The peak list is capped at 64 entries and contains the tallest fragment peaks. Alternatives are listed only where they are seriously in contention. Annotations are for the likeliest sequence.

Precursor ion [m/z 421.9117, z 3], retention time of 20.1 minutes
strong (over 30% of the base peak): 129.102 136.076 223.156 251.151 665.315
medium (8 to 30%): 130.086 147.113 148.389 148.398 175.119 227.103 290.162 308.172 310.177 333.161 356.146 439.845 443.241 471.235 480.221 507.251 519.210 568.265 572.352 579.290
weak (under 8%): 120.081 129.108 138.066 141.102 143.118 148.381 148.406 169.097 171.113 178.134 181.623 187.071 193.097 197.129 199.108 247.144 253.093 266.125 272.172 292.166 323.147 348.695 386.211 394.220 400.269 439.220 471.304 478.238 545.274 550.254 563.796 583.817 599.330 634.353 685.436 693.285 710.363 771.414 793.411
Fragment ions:
m/z 175.119: y1
m/z 253.093: b2
m/z 272.172: y2
m/z 400.269: y3
m/z 471.304: y4
m/z 480.221: b4
m/z 572.352: y5
m/z 579.290: b5
m/z 685.436: y6
Sequences that fit:
#1 HDVQVLTAKPR 90%
Mods: none
Molecular formula: C55H94N18O16
Monoisotopic mass: 1262.7095 Da
Precursor error: +3.0 ppm
Another precursor seems to contribute: HLGYKPEEYK [z=3] - y1 147.113, b2 251.151, b3 308.172, y2 310.177, y3 439.220, b4 471.235, y4 568.265, b5 599.330, y5 665.315, y6 793.411

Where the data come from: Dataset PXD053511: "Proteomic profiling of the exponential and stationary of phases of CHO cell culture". Sample origin: Cricetulus griseus. Conditions of this sample: strain: CHO-K1GS (non-antibody producing); material: cell pellet; medium: CD FortiCHO with 4 mM L-glutamine; treatment: cycloheximide before harvest; dose: 100 µg/ml for 5 min; time: 96 h (exponential phase). Digestion: trypsin. The instrument was Orbitrap Eclipse, and the fragmentation method was HCD.